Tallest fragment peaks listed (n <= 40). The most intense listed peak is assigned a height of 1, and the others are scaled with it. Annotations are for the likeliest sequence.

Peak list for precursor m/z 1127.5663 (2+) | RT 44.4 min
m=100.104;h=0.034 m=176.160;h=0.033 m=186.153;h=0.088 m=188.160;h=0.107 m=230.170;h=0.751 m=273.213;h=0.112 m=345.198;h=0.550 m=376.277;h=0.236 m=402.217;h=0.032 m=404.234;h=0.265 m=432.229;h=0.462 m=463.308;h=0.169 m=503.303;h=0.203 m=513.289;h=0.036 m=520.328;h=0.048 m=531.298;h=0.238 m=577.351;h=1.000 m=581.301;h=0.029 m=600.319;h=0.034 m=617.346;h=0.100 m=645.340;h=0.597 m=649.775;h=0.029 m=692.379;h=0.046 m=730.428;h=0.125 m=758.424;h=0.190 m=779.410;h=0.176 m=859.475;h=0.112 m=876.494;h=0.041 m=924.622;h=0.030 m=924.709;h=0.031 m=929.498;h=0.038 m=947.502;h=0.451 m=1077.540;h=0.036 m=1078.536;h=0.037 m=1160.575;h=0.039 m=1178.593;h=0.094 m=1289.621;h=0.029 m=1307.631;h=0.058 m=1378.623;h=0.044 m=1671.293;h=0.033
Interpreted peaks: 376.28 y1, 463.31 y2, 520.33 y3, 577.35 y4, 692.38 y5, 779.41 y6, 947.50 y8, 345.20 b1, 432.23 b2, 531.30 b3, 645.34 b4, 758.42 b5, 859.48 b6, 1077.54 b7, 1178.59 b8, 1307.63 b9, 929.50 y8-H2O, 1378.62 y11-NH3, 513.29 b3-H2O, 1160.58 b8-H2O, 1289.62 b9-H2O, 404.23 a2, 503.30 a3, 617.35 a4, 730.43 a5, 230.17 cleaved tag, 1078.54 b7 iso1
Proposed sequence: [TMT6plex]-DSVNLTW[Dioxidation]TEPASDGGSK[TMT6plex]
Estimated confidence: fairly confident, 90%
Not ruled out: nothing close
Elemental formula: C90[13C]8H154N22[15N]2O36
Error: +0.6 ppm
Explained intensity: 91%
Bonds covered: 15 of 16
Source protein: Titin (Ttn, A2ASS6)
Location: 32925-32941
Taxon: Mus musculus
Stretches of unproven order: P10-A11

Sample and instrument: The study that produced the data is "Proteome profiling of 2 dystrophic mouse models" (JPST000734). This sample is of Mus musculus origin. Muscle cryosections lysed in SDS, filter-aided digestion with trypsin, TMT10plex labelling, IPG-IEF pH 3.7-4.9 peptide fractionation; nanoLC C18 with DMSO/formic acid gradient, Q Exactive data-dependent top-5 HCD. Sample details: strain: C57BL/6 background; material: tibialis anterior muscle; health: mixed: healthy and Duchenne muscular dystrophy models; multiplexed genotypes: wild type, mdx, mdx52 (3 mice each); fraction: IEF fraction 11. The protease here was trypsin. Acquisition details: instrument Q Exactive, fragmentation HCD.